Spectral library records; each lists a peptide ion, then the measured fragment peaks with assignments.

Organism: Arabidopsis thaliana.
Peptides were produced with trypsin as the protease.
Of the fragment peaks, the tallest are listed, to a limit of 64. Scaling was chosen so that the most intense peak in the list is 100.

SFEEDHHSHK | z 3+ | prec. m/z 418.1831
	144.0809:6
	147.1133:9 [y1]
	162.0916:10
	175.1194:1
	195.0885:2
	207.1134:100 [a2]
	222.0896:2
	225.0985:8 [internal HS]
	231.0977:3
	235.1086:11 [b2]
	239.1145:11
	241.0811:1
	243.1103:2
	249.1244:6 [internal FE-CO]
	253.0925:2 [internal DH]
	266.1609:3 [y2-H2O]
	275.1254:2 [internal HH]
	277.1188:2 [internal FE]
	284.1738:2 [y2]
	286.8794:2
	314.1608:3 [y5-H2O^2]
	321.8690:2
	322.8566:3
	323.1656:10 [y5^2]
	326.1376:2
	338.1828:3
	340.8647:2
	344.1466:2
	346.1812:1
	353.1950:3 [y3-H2O]
	356.1114:2
	368.2372:7
	371.2046:9 [y3]
	379.8517:3
	380.6792:8 [y6^2]
	383.1667:3
	413.6673:3
	427.1877:5
	427.6718:2
	436.1945:7 [y7-H2O^2]
	436.6670:5
	445.1994:5 [y7^2]
	465.1763:6
	482.7042:8
	490.2542:6 [y4-H2O]
	491.7120:34
	496.2020:2
	499.3368:9
	500.7165:54 [y8-H2O^2]
	508.2647:9 [y4]
	509.7211:48 [y8^2]
	557.2668:2
	574.2509:3 [y9-H2O^2]
	583.2566:12 [y9^2]
	598.4059:21
	602.2305:3
	630.2267:3
	645.3221:4 [y5]
	650.1911:2
	735.2759:2
	760.3497:3 [y6]
	844.3314:2
	854.3233:3
	872.3282:9
Assignment confidence: confident, 99%

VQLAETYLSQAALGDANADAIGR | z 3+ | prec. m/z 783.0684
	157.1330:3
	158.0913:2 [y1-NH3]
	175.1179:4 [y1]
	183.1364:3
	186.0866:2 [internal AN]
	198.0856:2 [internal SQ-H2O]
	201.1129:6
	211.1071:5 [b2-NH3]
	216.0982:7 [internal SQ]
	228.1335:21 [b2]
	232.1393:9 [y2]
	242.1486:2 [internal QL]
	258.1068:2 [internal ADA]
	265.1171:2 [internal TY]
	287.1333:4 [internal SQA]
	314.1697:2 [internal LAE]
	329.1812:2 [internal LSQ]
	341.2175:8 [b3]
	345.2225:3 [y3]
	358.1733:3 [internal SQAA]
	412.2557:3 [b4]
	416.2617:15 [y4]
	459.7488:8
	471.2624:3
	494.2596:4
	503.2628:4
	531.2858:10 [y5]
	541.2976:6 [b5]
	558.2864:3
	578.2754:3
	602.3186:14 [y6]
	624.3323:4 [b6-H2O]
	642.3435:6 [b6]
	691.3672:2
	716.3634:18 [y7]
	787.4008:34 [y8]
	805.4063:13 [b7]
	864.4049:3
	880.9521:4
	894.4816:6
	896.4458:3
	900.4734:4 [b8-H2O]
	902.4284:23 [y9]
	916.4678:3
	918.4913:10 [b8]
	930.0022:3
	942.4240:6 [y10-NH3]
	959.4496:100 [y10]
	977.4954:6
	987.5072:3 [b9-H2O]
	1005.5220:3 [b9]
	1051.5403:6
	1054.5142:3 [y11-H2O]
	1072.5310:35 [y11]
	1126.5544:2 [y12-NH3]
	1133.5729:3 [b10]
	1143.5710:24 [y12]
	1177.5601:3
	1204.6183:5 [b11]
	1214.6086:11 [y13]
	1258.6340:2 [b12-NH3]
	1275.6655:4 [b12]
	1342.6649:3 [y14]
	1429.6915:6 [y15]
Assignment confidence: confident, 99%